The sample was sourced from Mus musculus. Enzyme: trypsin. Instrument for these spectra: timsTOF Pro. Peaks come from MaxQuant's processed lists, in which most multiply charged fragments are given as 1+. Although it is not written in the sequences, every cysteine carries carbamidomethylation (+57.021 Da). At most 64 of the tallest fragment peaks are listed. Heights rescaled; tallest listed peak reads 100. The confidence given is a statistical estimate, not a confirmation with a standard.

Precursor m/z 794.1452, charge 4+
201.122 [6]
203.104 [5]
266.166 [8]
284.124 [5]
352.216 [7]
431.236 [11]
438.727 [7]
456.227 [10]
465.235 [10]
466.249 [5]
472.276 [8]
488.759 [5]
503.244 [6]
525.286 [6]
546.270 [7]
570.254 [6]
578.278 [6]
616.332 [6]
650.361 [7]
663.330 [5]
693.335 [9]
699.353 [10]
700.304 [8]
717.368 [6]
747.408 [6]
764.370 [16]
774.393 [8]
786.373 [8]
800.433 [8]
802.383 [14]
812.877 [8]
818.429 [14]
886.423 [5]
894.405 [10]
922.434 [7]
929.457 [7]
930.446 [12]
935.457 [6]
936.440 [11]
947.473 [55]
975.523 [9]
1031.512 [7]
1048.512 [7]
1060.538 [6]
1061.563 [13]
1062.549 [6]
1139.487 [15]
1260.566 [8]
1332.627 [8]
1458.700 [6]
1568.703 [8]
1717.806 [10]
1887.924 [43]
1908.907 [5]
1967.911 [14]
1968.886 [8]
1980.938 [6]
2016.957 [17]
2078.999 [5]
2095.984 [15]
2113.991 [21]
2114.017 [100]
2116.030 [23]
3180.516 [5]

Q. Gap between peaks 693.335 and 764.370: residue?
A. Here the gap is 71.035, a match for alanine (A) with its residue mass of 71.037.

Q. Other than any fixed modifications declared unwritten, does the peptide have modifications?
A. No, none.

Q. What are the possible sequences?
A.
#1 LKTEGSTTEIPEGLQLHTVGCGTAFDFHK (near certain)

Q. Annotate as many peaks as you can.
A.
201.122  int. TV
203.104  int. TT
284.124  int. PEG
431.236  y3
465.235  b9-18^2+
472.276  b4
546.270  y4
570.254  y10^2+
616.332  b6
663.330  b13-18^2+
693.335  y5
699.353  b7-18
717.368  b7
764.370  y6
786.373  y14-18^2+
818.429  b8
922.434  y8
929.457  b9-18
930.446  b9-17
935.457  y17-18^2+
947.473  b9
1048.512  y19-18^2+
1060.538  b10
1139.487  y10
1717.806  y15
1887.924  y17
2016.957  y18
2095.984  y19-18
2114.017  y19

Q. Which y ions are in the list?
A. y3, y4, y5, y6, y8, y10, y15, y17, y18 and y19.